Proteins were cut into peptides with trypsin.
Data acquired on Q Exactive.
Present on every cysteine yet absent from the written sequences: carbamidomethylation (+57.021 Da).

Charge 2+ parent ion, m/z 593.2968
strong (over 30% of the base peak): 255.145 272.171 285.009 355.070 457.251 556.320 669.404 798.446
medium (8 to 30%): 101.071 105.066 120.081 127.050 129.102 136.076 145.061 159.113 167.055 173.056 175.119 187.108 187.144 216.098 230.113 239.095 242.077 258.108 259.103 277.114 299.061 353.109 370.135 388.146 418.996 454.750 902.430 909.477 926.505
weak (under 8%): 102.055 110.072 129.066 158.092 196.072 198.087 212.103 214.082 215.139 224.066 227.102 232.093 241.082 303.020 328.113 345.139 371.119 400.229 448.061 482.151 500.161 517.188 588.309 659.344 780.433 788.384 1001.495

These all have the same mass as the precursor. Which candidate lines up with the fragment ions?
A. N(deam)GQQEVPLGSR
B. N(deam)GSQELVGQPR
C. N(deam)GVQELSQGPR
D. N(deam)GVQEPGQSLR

Option: B; peptide: N(deam)GSQELVGQPR.

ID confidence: very strong
Identified fragments: immonium Q 101.071, immonium E 102.055, a2 145.061, y1-NH3 158.092, b2 173.056, y1 175.119, internal SQ-H2O 198.087, internal SQ 216.098, internal QE-CO 230.113, a3 232.093, b3-H2O 242.077, y2-NH3 255.145, internal QE 258.108, y2 272.171, internal SQE 345.139, b4-H2O 370.135, b4-NH3 371.119, b4 388.146, y3 400.229, y8-H2O^2 454.750, y4 457.251, b5-NH3 500.161, b5 517.188, y5 556.320, y6 669.404, y7-H2O 780.433, y7 798.446, y8-NH3 909.477, y8 926.505